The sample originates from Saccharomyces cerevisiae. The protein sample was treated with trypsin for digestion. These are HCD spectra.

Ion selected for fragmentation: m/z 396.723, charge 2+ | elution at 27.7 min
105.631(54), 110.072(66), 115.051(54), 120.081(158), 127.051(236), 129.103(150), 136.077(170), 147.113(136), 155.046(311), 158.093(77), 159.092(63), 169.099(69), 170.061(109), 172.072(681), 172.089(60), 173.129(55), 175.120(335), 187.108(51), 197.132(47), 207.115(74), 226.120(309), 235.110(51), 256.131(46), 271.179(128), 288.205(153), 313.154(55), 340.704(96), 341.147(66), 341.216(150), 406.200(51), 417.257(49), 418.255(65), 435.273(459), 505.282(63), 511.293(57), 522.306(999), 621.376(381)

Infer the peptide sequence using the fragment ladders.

A precursor at m/z 396.723 with charge 2+ means a neutral mass of 791.431 Da.

y series, reading in from the C-terminus, initial value water plus a proton (19.018):
y1 175.120: +156.102 = R
y2 288.205: +113.085 = L/I
y3 435.273: +147.068 = F
y4 522.306: +87.033 = S
y5 621.376: +99.070 = V
MH+ minus the last y ion: 171.06 = a mass that would fit G + N

Together the steps give <171.06>VSFLR, with each open stretch written as its mass. L = Leu or Ile.

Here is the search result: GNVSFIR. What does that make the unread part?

GN weighs 171.064, for the gap of 171.06.
Its calculated mass is 791.429 Da, and the precursor gives 791.431.

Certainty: 0.99
Fragment assignments: 522.31: y4, 172.07: b2, 435.27: y3, 621.38: y5, 175.12: y1, 155.05: b2-NH3, 120.08: immonium F, 288.21: y2, 271.18: y2-NH3, 158.09: y1-NH3, 207.12: internal SF-CO, 169.10: internal VS-H2O, 341.15: b4-NH3, 505.28: y4-NH3, 187.11: internal VS, 235.11: internal SF